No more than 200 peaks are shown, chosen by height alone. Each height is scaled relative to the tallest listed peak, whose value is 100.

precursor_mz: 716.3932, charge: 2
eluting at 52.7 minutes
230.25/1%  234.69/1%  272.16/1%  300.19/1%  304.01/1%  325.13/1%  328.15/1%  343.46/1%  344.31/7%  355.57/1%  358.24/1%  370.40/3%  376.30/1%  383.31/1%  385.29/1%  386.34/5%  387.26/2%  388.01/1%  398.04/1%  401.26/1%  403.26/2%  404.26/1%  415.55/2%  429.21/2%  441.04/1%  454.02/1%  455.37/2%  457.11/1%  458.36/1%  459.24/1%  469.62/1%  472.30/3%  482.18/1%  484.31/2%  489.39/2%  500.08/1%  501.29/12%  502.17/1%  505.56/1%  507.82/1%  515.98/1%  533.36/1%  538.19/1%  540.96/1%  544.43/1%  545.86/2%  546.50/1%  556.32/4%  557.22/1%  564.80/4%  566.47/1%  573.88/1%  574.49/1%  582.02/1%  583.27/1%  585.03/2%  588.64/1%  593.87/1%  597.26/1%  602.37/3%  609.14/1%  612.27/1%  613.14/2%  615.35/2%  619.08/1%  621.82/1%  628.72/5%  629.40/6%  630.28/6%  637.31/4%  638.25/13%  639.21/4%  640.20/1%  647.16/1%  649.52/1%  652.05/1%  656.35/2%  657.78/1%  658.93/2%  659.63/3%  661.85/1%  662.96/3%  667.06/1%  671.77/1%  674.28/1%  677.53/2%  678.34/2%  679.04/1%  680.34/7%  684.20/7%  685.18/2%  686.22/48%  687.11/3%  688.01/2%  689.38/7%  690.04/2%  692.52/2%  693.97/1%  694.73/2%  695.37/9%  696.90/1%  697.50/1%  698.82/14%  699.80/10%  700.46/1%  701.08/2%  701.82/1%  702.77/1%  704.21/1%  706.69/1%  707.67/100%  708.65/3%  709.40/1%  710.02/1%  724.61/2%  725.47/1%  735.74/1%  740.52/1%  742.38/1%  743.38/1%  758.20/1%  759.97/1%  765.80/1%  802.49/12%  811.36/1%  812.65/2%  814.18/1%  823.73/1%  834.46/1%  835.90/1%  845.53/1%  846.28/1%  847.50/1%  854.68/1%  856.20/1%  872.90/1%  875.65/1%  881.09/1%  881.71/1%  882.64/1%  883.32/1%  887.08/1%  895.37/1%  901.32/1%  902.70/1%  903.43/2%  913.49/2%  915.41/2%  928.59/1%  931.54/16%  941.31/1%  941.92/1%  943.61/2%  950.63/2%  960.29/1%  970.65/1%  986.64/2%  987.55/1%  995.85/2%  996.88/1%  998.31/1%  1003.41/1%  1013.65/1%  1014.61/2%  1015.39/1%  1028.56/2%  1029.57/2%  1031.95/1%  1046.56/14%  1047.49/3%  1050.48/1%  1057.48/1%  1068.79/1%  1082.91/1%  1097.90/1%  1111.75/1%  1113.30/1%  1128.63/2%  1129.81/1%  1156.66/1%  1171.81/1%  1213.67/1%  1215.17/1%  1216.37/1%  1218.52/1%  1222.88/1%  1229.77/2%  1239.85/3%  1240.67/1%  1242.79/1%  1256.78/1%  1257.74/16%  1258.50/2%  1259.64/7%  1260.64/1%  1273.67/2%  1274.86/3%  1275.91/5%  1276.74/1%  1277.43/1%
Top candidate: (tmt)-RDELSLANER
Assignment confidence: confident, 99%
Formula: C56[13C]4H103N18[15N]O21; Monoisotopic mass: 1430.7680 Da; Error: +2.7 ppm; Share of listed intensity explained: 38%; Cleavages seen: 8 of 9; Species: Paratrimastix pyriformis; Stretches of unproven order: S5-L6
Identified fragments:
mz,ion
489.39,y4
689.38,y6 +SL
802.49,y7 +L
931.54,y8 +E
1046.56,y9 +D
386.34,b1 +(tmt)-R
501.29,b2 +D
1014.61,b7
1128.63,b8 +N
1257.74,b9 +E
1028.56,y9-H2O
1029.57,y9-NH3
986.64,a7
1229.77,a9
707.67,precursor-H2O²⁺
387.26,b1 isotope
502.17,b2 isotope
1047.49,y9 isotope
1129.81,b8 isotope

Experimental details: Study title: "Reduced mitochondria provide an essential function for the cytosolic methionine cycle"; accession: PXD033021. The sample was obtained from Paratrimastix pyriformis. Recorded for this sample: material: cells; tmt channels: differential centrifugation subcellular fractions (LOPIT). For digestion, trypsin was used. Acquisition: CID on Orbitrap Fusion. The fragment scans are low resolution (about ±0.5 m/z).